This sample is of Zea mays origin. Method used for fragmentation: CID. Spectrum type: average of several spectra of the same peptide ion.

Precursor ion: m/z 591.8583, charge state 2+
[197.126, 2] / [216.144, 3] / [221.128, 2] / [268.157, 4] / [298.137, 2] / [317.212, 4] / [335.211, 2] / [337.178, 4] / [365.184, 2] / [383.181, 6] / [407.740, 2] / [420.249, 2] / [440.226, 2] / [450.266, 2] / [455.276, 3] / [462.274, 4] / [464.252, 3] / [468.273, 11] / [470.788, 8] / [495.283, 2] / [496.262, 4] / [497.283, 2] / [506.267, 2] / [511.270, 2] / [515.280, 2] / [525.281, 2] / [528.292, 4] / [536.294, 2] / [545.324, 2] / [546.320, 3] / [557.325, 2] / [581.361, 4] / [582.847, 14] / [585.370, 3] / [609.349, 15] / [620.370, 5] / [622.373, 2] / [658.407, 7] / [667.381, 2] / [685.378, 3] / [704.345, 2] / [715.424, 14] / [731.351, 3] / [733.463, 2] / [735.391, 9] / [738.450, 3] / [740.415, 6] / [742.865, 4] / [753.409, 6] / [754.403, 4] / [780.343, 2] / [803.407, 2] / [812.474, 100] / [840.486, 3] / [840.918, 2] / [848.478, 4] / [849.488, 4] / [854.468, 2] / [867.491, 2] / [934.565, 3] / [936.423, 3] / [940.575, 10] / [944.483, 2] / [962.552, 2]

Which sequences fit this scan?
  ELKPGIDLLGK | 99%

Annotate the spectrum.
int PGI	268.157
y3	317.212
b4-H2O	450.266
int IDLL	455.276
y9-NH3^2	462.274
b4	468.273
y9^2	470.788
int PGIDL	496.262
b5	525.281
y5-NH3	528.292
y5	545.324
parent-H2O^2	582.847
int PGIDLL	609.349
b6-H2O	620.370
y6	658.407
y7	715.424
b7-H2O	735.391
b7	753.409
b7 isotope	754.403
y8	812.474
b8-H2O	848.478
y9	940.575
b9-NH3	962.552

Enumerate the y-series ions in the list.
y3, y5, y6, y7, y8 and y9.